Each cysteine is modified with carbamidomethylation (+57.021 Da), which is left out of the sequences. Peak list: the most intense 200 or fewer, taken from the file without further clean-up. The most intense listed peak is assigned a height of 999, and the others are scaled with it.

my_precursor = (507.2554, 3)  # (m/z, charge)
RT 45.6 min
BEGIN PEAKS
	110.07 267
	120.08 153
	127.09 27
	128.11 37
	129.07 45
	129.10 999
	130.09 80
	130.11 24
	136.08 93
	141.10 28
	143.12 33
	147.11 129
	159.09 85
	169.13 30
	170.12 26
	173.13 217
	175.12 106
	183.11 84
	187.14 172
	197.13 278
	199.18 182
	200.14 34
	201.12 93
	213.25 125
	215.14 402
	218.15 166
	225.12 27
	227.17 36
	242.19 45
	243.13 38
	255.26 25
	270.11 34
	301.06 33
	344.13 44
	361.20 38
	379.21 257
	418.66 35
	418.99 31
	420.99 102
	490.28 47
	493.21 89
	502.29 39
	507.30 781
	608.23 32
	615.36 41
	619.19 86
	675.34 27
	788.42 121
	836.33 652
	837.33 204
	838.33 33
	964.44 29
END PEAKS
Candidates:
- EIVTLKPMDCDAK - firm, 99%
PTMs: only the fixed ones
Precursor mass error: +1.4 ppm
Matched intensity: 46%
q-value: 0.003
Organism: Dreissena polymorpha
Measured neutral mass: 1518.744 Da
Fragment matches: 129.10 is y1-H2O | 130.09 is y1-NH3 | 130.11 is y1-H2O iso1 | 147.11 is y1 | 200.14 is y2-H2O | 201.12 is y2-NH3 | 215.14 is a2 | 218.15 is y2 | 225.12 is b2-H2O | 243.13 is b2 | 344.13 is int(PMD) | 418.66 is y7 2+ | 493.21 is y4 | 608.23 is y5 | 619.19 is int(PMDCD) | 836.33 is y7 | 837.33 is y7 iso1 | 838.33 is y7 iso2

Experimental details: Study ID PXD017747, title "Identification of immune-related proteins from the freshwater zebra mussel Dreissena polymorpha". Biological source: Dreissena polymorpha. Digestion protease: trypsin. Spectrometer: Q Exactive HF.